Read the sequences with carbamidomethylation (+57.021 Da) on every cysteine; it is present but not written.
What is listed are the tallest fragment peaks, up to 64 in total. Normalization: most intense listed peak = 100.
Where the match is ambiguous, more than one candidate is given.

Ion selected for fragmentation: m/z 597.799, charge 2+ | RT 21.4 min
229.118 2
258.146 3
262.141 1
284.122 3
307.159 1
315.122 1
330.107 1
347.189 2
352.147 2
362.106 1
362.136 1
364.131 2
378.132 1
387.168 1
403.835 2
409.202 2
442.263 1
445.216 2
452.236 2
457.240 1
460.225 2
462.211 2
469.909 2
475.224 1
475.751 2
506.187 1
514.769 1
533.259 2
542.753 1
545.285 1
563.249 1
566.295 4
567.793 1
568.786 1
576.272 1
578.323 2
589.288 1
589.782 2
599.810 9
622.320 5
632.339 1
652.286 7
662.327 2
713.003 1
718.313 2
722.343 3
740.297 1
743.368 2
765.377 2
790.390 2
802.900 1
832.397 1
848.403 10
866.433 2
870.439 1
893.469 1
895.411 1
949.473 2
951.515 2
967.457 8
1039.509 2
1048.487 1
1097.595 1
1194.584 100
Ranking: {"RQYDVWAEK": "90%"}
PTMs: none; Elemental formula: C54H79N15O16; Monoisotopic mass: 1193.5829 Da; Share of listed intensity explained: 53%; Backbone bonds with an ion: 5 of 8; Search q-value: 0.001; Protein match: Uncharacterized protein (CCNA_00111, A0A0H3C3T1); Observed mass: 1193.583 Da
Peak labels: 258.146 = y2-H2O | 347.189 = y3 | 460.225 = b7++ | 563.249 = b4 | 589.288 = precursor-NH3++ | 632.339 = y5 | 662.327 = b5 | 848.403 = b6 | 1048.487 = b8 | 1194.584 = precursor

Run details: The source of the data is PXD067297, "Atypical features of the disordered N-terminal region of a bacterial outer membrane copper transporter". This sample is of Caulobacter vibrioides NA1000 origin. Sample details: strain: NA1000; medium: PYE. The enzyme used for digestion was trypsin. What were the spectra measured on? timsTOF Pro.